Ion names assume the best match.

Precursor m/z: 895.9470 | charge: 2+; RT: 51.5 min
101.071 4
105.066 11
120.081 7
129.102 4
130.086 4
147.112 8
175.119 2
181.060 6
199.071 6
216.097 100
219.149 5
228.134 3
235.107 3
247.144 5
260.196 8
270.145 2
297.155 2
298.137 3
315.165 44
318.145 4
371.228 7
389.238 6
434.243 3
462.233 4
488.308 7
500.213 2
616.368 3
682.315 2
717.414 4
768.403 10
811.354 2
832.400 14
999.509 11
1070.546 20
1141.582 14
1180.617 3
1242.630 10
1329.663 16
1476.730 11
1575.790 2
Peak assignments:
216.097,b2
315.165,b3
1070.546,y10
1329.663,y13
1141.582,y11
1476.730,y14
999.509,y9
1242.630,y12
147.112,y1
260.196,y2
120.081,F immonium
488.308,y4
371.228,y3-H2O
199.071,b2-NH3
389.238,y3
219.149,internal-VF-CO
247.144,internal-VF
717.414,y6
129.102,y1-H2O
130.086,y1-NH3
462.233,b4
101.071,Q immonium
298.137,b3-NH3
616.368,y5
235.107,internal-FS
228.134,internal-QV
297.155,b3-H2O
1575.790,y15
Suggested sequence: SQVFSTAAD(-h2o)GQTQVEIK - very likely
Modified residues: dehydration on D9 | Error: -2.9 ppm | Share of listed intensity explained: 84% | Bonds covered: 13 of 16 | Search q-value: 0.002 | Source protein: Stress-70 protein, mitochondrial (HSPA9, P38646) | Location: 469-485 | Species: Homo sapiens | Observed mass: 1789.879 Da

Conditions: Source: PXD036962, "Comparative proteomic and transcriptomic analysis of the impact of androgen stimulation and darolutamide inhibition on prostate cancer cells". The specimen is from Homo sapiens. Conditions of this sample: strain: VCaP; material: prostate cancer cell line. The proteins were cleaved with trypsin. Recorded with HCD fragmentation (instrument: Q Exactive Plus).